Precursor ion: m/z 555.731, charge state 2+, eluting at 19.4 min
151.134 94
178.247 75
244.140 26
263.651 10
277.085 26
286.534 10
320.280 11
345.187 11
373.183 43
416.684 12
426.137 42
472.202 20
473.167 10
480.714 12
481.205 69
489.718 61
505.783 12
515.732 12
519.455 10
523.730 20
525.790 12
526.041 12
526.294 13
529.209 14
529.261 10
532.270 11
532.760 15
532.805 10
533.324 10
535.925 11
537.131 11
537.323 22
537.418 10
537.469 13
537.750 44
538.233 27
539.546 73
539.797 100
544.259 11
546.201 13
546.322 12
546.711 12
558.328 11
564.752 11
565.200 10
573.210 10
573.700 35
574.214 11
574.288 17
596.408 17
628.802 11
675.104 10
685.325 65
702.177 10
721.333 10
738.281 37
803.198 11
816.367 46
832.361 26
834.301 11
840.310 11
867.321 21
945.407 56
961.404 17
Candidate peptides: {"SREPSQM(ox)EM": 0.95}
Mods: oxidation on M7
Explained intensity: 27%
From protein: Protein PRRC2B (PRRC2B, Q5JSZ5)
Residues: 2125-2133
Organism: Homo sapiens
Precursor neutral mass: 1109.447 Da
Order not shown by the fragments: S1-R2, P4-Q6
Fragment annotation:
* 426.137 = y3
* 738.281 = y6
* 867.321 = y7
* 244.140 = b2
* 373.183 = b3
* 685.325 = b6
* 832.361 = b7
* 416.684 = b7^2
* 961.404 = b8
* 481.205 = b8^2
* 472.202 = b8-H2O^2
* 345.187 = a3
* 523.730 = precursor-CH4SO^2

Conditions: Sample origin: Homo sapiens. HLA class I immunoaffinity purification with pan-HLA antibody W6/32 from CD34-enriched progenitor cells; peptides separated on 25 cm PepMap nano-LC column, 90 min gradient, Orbitrap Fusion Lumos, data-dependent top-speed CID, m/z 400–650. Experimental condition: material: CD34-enriched hematopoietic progenitor cells from mobilized blood; clinical group: benign (no hematological malignancy); extract: HLA class I peptides (W6/32 immunoaffinity); method: nano-LC-MS/MS, Orbitrap Fusion Lumos, CID, positive. No enzymatic digestion preceded the measurement of these peptides. Fragmented using CID.